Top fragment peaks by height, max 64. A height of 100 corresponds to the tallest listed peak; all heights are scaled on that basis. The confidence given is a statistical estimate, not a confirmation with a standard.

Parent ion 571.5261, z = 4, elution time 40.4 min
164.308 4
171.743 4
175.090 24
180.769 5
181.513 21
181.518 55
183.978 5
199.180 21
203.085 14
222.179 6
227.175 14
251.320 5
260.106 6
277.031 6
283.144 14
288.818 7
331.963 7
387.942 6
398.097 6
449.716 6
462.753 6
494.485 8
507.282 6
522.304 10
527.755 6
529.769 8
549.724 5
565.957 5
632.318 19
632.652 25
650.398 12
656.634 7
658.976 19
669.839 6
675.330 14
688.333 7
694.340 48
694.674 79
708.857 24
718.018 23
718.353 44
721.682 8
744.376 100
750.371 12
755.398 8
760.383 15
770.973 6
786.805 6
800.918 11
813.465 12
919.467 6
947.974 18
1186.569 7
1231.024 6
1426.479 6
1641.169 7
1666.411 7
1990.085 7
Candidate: MAGEGGGGRGPGLEDEYKSFLR, strong, 90%
Modified residues: none
Calculated monoisotopic mass: 2282.0750 Da
Mass error: +0.1 ppm
Explained intensity: 43%
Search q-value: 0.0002
From protein: Branchpoint-bridging protein (CHLRE_09g386731v5, A0A2K3DCF2)
Species: Chlamydomonas reinhardtii
Measured neutral mass: 2282.075 Da
Residues whose order the peaks leave open: G6-L13, E14-E16, S19-R22
Explained peaks:
164.308 4 unassigned
171.743 4 unassigned
175.090 24 a2+
180.769 5 unassigned
181.513 21 unassigned
181.518 55 unassigned
183.978 5 unassigned
199.180 21 unassigned
203.085 14 b2+
222.179 6 unassigned
227.175 14 unassigned
251.320 5 unassigned
260.106 6 b3+
277.031 6 unassigned
283.144 14 unassigned
288.818 7 unassigned
331.963 7 unassigned
387.942 6 unassigned
398.097 6 unassigned
449.716 6 unassigned
462.753 6 y7-H2O++
494.485 8 unassigned
507.282 6 unassigned
522.304 10 y4+
527.755 6 unassigned
529.769 8 unassigned
549.724 5 unassigned
565.957 5 unassigned
632.318 19 y18+++
632.652 25 y18+++ 13C
650.398 12 y5+
656.634 7 unassigned
658.976 19 unassigned
669.839 6 y11-H2O++
675.330 14 y19+++
688.333 7 unassigned
694.340 48 y20+++
694.674 79 y20+++ 13C
708.857 24 unassigned
718.018 23 y21+++
718.353 44 y21+++ 13C
721.682 8 unassigned
744.376 100 unassigned
750.371 12 unassigned
755.398 8 unassigned
760.383 15 unassigned
770.973 6 unassigned
786.805 6 unassigned
800.918 11 unassigned
813.465 12 y6+
919.467 6 y17++
947.974 18 y18++
1186.569 7 y9+
1231.024 6 unassigned
1426.479 6 unassigned
1641.169 7 unassigned
1666.411 7 unassigned
1990.085 7 unassigned

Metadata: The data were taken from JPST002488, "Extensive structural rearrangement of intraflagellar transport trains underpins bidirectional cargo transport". The sample derives from Chlamydomonas reinhardtii. Sample details: strain: CC-4422 (dhc1b-3, mt+); genotype: dhc1b-3 temperature-sensitive dynein-2 heavy chain mutant; material: cilia; treatment: 34 °C for 10 hours, in situ DSSO cross-linking; medium: Tris-acetate-phosphate (TAP); extract: DSSO cross-linked peptides, size exclusion chromatography fraction; fraction: SEC C4. The sample was digested using trypsin. Data were collected on Orbitrap Eclipse.